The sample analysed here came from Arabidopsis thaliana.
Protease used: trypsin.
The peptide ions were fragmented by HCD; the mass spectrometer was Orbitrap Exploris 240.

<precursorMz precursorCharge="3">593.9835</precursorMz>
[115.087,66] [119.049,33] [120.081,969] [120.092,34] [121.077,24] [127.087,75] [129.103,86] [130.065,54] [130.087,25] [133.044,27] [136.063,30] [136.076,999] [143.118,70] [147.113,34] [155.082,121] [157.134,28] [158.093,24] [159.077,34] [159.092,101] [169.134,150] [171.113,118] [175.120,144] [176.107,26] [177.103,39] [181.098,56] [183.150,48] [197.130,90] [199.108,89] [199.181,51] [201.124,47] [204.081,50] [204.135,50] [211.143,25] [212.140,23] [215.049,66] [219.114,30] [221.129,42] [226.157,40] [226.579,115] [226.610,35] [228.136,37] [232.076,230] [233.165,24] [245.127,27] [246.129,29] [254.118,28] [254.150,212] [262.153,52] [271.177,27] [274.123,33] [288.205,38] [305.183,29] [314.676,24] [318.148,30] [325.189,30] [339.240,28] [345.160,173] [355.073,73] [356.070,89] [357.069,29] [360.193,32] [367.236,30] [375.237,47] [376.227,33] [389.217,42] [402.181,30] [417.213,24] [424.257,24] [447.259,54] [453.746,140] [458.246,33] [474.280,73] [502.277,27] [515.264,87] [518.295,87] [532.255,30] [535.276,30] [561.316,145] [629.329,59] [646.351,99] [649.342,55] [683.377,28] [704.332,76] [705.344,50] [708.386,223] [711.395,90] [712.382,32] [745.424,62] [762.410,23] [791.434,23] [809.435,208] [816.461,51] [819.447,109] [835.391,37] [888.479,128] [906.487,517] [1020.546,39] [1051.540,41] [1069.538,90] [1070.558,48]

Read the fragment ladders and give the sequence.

Precursor m/z 593.9835, charge 3+, neutral mass 1778.929 Da.

The y series is read from the C-terminus and starts from water plus a proton (19.018):
y1 175.120: +156.102 = R
y2 262.153: +87.033 = S
y3 375.237: +113.084 = L/I
y4 561.316: +186.079 = W
y5 708.386: +147.070 = F
y6 809.435: +101.049 = T
y7 906.487: +97.052 = P
From: last y ion; to: whole peptide (MH+); difference: 873.45 = an unassigned stretch

b fragments, read from the N-terminus, starting with one proton (1.007):
b2 232.076: +231.069 = tentatively A + C(+57.02), order unknown
b3 345.160: +113.084 = L/I
b4 458.246: +113.086 = L/I
b5 515.264: +57.018 = G
b7 711.395: +196.131 = tentatively P + V, order unknown

From b 711.395, y 906.487 and the neutral mass: 163.06 = Y

From these steps alone: {231.069}LLG{196.131}YPTFWLSR. Any L could be I.

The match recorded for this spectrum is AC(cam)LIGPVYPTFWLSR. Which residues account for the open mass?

The gap of 231.069 is AC(cam), calculated 231.068.
The gap of 196.131 is PV, calculated 196.121.
Peptide mass: 1778.918 Da (calculated).

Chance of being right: 0.99
Fragment annotation: {"175.120": "y1", "262.153": "y2", "375.237": "y3", "561.316": "y4", "708.386": "y5", "809.435": "y6", "906.487": "y7", "453.746": "y7 2+", "535.276": "y8 2+", "232.076": "b2", "345.160": "b3", "458.246": "b4", "515.264": "b5", "711.395": "b7", "158.093": "y1-NH3", "245.127": "y2-NH3", "888.479": "y7-H2O", "1051.540": "y8-H2O", "204.081": "a2", "127.087": "internal GP-CO", "143.118": "internal IG-CO", "155.082": "internal GP", "169.134": "internal PV-CO", "171.113": "internal IG", "181.098": "internal PT-H2O", "197.130": "internal PV", "199.108": "internal PT", "201.124": "internal LS", "246.129": "internal C(cam)L-CO", "254.150": "internal GPV", "274.123": "internal C(cam)L", "360.193": "internal PVY", "367.236": "internal IGPV", "417.213": "internal GPVY", "532.255": "internal PTFW", "120.081": "immonium F", "133.044": "immonium C(cam)", "136.076": "immonium Y", "159.092": "immonium W"}
Likely interfering peptide: LAM(ox)VAFLGFAVQAAATGK/3 at m/z 594.66, with y1 147.113, y2 204.135, y3 305.183, y5 447.259, y6 518.295, y7 646.351, b6 649.342, y8 745.424, y9 816.461, b8 819.447, y11 1020.546